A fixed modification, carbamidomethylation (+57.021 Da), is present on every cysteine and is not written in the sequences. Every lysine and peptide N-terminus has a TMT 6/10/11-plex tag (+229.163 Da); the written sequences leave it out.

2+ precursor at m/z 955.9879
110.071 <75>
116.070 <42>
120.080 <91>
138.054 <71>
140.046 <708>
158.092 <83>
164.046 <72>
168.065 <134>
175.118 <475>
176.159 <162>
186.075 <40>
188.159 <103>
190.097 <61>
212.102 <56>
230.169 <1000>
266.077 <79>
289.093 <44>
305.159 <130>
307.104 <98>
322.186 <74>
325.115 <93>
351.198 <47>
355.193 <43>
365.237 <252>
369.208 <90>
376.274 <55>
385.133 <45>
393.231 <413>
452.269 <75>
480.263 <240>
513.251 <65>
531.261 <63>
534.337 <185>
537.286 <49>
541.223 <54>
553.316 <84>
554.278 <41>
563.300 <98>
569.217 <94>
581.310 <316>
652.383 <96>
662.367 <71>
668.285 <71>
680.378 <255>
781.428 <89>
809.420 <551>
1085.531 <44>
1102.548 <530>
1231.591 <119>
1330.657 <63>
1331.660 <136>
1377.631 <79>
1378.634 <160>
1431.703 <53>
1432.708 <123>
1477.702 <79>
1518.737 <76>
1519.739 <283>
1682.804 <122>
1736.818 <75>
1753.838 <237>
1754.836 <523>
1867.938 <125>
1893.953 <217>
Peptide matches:
* YSTVEPSTN(-17.03)GEVIFR	70%
Peaks accounted for: 175.118 (y1), 322.186 (y2), 534.337 (y4), 1102.548 (y10), 1231.591 (y11), 1330.657 (y12), 1431.703 (y13), 1518.737 (y14), 393.231 (b1), 480.263 (b2), 581.310 (b3), 680.378 (b4), 809.420 (b5), 1377.631 (b11), 158.092 (y1-NH3), 305.159 (y2-NH3), 1085.531 (y10-NH3), 563.300 (b3-H2O), 662.367 (b4-H2O), 365.237 (a1), 452.269 (a2), 553.316 (a3), 652.383 (a4), 781.428 (a5), 385.133 (internal-TN(-17.03)GE), 569.217 (internal-PSTN(-17.03)GE), 120.080 (imm(F)), 230.169 (tag ion)

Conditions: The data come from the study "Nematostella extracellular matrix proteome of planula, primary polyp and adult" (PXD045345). The sample originates from Nematostella vectensis. Experimental condition: material: decellularized mesoglea (extracellular matrix). The protease here was trypsin. Acquisition instrument: Q Exactive.